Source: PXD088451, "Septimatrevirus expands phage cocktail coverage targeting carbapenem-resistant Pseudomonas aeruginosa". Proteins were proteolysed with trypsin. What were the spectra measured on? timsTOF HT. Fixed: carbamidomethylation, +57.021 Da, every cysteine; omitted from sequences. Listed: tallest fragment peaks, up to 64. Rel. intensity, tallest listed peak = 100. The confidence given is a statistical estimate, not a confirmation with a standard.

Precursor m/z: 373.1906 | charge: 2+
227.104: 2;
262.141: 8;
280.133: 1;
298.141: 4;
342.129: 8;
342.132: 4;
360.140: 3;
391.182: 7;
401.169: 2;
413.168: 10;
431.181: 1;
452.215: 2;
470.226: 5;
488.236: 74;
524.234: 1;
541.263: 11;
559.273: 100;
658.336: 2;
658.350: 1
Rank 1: SVAPEDK (almost certain, 99%)
Error: +1.7 ppm; Share of listed intensity explained: 93%; Protein match: Virion protein (A0A6M4B745); Location: 83-89; Precursor neutral mass: 744.367 Da; Peptide ends: one end was not made by the enzyme; Residues whose order the peaks leave open: D6-K7
Peak identities: 227.10: internal PE | 262.14: y2 | 298.14: internal APE | 342.13: internal PED | 391.18: y3 | 413.17: internal APED | 470.23: y4-H2O | 488.24: y4 | 541.26: y5-H2O | 559.27: y5 | 658.34: y6